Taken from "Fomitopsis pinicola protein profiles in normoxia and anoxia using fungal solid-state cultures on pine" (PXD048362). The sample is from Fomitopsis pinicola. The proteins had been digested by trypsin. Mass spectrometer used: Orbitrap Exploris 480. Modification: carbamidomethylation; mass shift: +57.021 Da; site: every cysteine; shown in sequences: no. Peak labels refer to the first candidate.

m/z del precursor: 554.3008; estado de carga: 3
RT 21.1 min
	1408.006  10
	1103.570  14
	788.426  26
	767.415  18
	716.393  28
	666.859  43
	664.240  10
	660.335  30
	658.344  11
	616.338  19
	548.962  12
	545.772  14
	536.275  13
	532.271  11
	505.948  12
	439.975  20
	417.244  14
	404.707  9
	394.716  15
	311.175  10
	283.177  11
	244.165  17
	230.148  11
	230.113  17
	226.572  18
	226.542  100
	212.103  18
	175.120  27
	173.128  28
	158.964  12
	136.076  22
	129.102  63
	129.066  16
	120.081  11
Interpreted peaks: 175.120: y1+ +R; 417.244: y3+ +LE; 532.271: y4+ +D; 660.335: y5+ +Q; 788.426: y6+ +K; 394.716: y6++; 1103.570: y9+ +DTV; 616.338: y10++ +K; 666.859: y11++ +T; 716.393: y12++ +V; 129.066: b2+ +GA; 230.113: b3+ +T; 658.344: y11-NH3++; 212.103: b3-H2O+; 311.175: b4-H2O+; 230.148: internal TK
Peptide: GATVTKDTVKQDLER
Est. probability: 99%
Lower-ranked matches: -
PTMs: none
Calculated monoisotopic mass: 1659.8792 Da
Mass error: +0.8 ppm
Matched intensity: 44%
Backbone bonds with an ion: 10 of 14
Order not fixed by the main ion series: G1-A2, D7-V9, L13-E14